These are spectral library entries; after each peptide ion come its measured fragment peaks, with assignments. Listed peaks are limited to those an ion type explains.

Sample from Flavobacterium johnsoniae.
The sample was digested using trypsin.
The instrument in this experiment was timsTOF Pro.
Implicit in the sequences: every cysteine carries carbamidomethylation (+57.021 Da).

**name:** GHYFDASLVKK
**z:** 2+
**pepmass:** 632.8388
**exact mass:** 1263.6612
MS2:
1264.6726; I=1000 parent
1070.5935; I=340 y9
990.4690; I=24 b9
907.5253; I=475 y8
891.3848; I=38 b8
863.3994; I=47 a8
778.3110; I=23 b7
760.4591; I=219 y7
760.3126; I=29 b7-H2O
691.2828; I=63 b6
663.2860; I=76 a6
645.4301; I=29 y6
624.3361; I=30 parent-NH3++
620.2445; I=85 b5
604.3240; I=38 y10++
574.3915; I=24 y5
372.2227; I=33 y7-NH3++
358.1521; I=309 b3
340.1402; I=48 b3-H2O
257.1979; I=29 y2-H2O
P(correct): 99%

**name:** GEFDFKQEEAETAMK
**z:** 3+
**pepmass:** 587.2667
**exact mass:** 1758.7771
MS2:
1573.7251; I=1000 y13
1408.6492; I=221 y12-H2O
1036.4602; I=301 y9
1019.4176; I=28 y9-NH3
908.3967; I=237 y8
779.3506; I=74 y7
778.3684; I=92 y13-H2O++
761.3521; I=24 y7-H2O
713.8207; I=180 y12++
656.3138; I=365 y11++
650.3221; I=383 y6
647.8058; I=71 y11-NH3++
596.2283; I=76 b5
582.7821; I=281 y10++
579.2827; I=116 y5
573.7769; I=64 y10-H2O++
433.1743; I=71 internal ETAM
432.2191; I=37 y4-H2O
349.1858; I=59 y3
278.1530; I=75 y2
277.1192; I=109 internal EF
P(correct): 99%